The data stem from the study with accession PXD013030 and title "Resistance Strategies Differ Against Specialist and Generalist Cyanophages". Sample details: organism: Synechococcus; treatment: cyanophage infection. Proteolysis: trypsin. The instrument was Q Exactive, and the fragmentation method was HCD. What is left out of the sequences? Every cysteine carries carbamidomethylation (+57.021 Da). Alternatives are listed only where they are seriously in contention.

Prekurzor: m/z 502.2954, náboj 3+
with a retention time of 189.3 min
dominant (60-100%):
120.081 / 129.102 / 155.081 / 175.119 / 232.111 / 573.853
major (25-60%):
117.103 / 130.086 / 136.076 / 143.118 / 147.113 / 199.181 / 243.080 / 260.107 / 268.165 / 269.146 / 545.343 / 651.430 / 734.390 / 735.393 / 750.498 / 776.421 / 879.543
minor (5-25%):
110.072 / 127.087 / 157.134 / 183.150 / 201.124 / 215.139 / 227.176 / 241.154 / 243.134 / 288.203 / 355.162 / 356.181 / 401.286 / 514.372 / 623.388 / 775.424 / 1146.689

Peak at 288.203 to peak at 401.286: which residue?
Observed 113.083, residue mass 113.084, matched to leucine or isoleucine (L/I).

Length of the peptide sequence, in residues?
13 residues long.

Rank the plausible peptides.
VCVGPLEVHLLLR 99%

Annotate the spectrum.
110.072 (Imm-H), 127.087 (int(GP-28)), 155.081 (int(GP)), 175.119 (y(1)), 199.181 (int(LL-28)), 215.139 (int(LE-28)), 227.176 (int(LL)), 232.111 (a(2)), 243.134 (int(LE)), 260.107 (b(2)), 268.165 (int(GPL)), 288.203 (y(2)), 401.286 (y(3)), 514.372 (y(4)), 545.343 (y(9)(2+)), 573.853 (y(10)(2+)), 623.388 (y(11)(2+)), 651.430 (y(5)), 750.498 (y(6)), 879.543 (y(7)), 1146.689 (y(10))

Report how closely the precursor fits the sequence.
Error in ppm: +3.2 (calculated m/z 502.2938).